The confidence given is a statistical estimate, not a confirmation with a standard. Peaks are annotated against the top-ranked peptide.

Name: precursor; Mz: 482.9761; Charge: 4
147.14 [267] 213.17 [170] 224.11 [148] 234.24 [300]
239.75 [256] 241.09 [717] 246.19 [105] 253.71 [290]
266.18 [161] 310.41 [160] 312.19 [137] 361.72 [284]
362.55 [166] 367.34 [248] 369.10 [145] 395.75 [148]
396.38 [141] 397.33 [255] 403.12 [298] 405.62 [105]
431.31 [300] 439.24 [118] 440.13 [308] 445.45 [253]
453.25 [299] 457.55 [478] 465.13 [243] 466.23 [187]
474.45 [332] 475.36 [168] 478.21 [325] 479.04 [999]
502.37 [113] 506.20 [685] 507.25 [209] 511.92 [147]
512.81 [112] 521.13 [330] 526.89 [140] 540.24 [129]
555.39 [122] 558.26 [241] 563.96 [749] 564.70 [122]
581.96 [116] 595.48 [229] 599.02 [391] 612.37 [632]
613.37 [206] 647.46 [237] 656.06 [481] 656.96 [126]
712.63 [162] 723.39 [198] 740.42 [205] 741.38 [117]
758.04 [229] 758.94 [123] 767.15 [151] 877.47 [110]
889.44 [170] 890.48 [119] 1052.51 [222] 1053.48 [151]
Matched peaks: {"y1+ +K": 147.14, "y2+ +S": 234.24, "y3+ +Y": 397.33, "y5+ +GT": 555.39, "y6+ +G": 612.37, "y7+ +Q": 740.42, "y8+ +H": 877.47, "y11++ +GVY": 599.02, "y12++ +N": 656.06, "y13++ +L": 712.63, "y16+++ +AGH": 563.96, "b2+ +CH": 241.09, "b3+ +A": 312.19, "b4+ +G": 369.10, "b5+ +H": 506.20, "b5++": 253.71, "b6++ +L": 310.41, "b7++ +N": 367.34, "b8++ +G": 395.75, "b9+ +V": 889.44, "b9++": 445.45, "b10+ +Y": 1052.51, "b10++": 526.89, "b11++ +H": 595.48, "b12+++ +Q": 440.13, "b15++ +GGT": 767.15, "y7-NH3+": 723.39, "b15-H2O++": 758.04, "a2+": 213.17, "y9-H2O++ or b15+++": 511.92, "y9++ or y14+++": 521.13, "b5+ M+1": 507.25, "y6+ M+1": 613.37, "y7+ M+1": 741.38, "b9+ M+1": 890.48, "b10+ M+1": 1053.48}
Call: CHAGHLNGVYHQGGTYSK [good, 90%]
Neutral mass: 1927.875 Da

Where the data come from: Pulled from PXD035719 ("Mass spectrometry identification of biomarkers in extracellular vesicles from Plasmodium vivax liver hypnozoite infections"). Conditions of this sample: material: plasma extracellular vesicles. Proteins were subjected to digestion with trypsin. The instrument was Orbitrap Fusion Lumos, and the fragmentation method was HCD. Fragments were measured at unit resolution, so match them within 0.5 m/z.